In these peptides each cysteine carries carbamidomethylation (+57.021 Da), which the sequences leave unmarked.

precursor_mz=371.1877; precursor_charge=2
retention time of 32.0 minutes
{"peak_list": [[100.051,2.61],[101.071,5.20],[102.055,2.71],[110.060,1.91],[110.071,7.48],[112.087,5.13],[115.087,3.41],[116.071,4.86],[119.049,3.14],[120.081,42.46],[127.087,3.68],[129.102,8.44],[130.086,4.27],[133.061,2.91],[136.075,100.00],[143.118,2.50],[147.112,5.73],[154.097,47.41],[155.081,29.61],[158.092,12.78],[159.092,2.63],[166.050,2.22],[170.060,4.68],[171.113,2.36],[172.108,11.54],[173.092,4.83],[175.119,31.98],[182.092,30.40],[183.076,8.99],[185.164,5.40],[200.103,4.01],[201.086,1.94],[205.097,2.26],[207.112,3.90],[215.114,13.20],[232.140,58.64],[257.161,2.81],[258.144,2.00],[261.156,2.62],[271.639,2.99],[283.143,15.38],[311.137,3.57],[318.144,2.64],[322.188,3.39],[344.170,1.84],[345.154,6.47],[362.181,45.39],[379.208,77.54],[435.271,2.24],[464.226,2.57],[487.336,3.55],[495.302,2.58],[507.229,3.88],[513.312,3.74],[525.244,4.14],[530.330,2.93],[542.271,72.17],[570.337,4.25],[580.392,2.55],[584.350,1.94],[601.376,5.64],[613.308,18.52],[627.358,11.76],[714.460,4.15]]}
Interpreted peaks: a2 at 101.071, Imm-R-NH3 at 112.087, Imm-F at 120.081, Imm-Y at 136.075, y1-NH3 at 158.092, a3 at 172.108, y1 at 175.119, b3-H2O at 182.092, b3 at 200.103, int. GF at 205.097, y4++ at 271.639, y2 at 322.188, b4-H2O at 345.154, parent-H2O++ at 362.181, y3 at 379.208, y4-NH3 at 525.244, y4 at 542.271, y5 at 613.308
Possible identities:
* GAAYGFR [98%]
Modifications: none
Molecular formula: C34H48N10O9
Theoretical neutral mass: 740.3606 Da
Error: +0.4 ppm
Backbone bonds with an ion: 5 of 6
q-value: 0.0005
Protein match: Formin-like protein 1 (FMNL1, O95466)
Protein's organism: Homo sapiens
Measured neutral mass: 740.361 Da

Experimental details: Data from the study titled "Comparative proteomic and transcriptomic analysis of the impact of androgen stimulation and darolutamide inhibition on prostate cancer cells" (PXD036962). Species: Homo sapiens. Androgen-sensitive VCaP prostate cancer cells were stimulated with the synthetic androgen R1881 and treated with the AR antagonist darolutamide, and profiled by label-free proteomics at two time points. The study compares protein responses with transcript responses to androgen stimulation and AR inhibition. Experimental condition: strain: VCaP; material: prostate cancer cell line. Peptides were produced with trypsin as the protease. Peptides were fragmented with HCD and the spectra were recorded on Q Exactive Plus.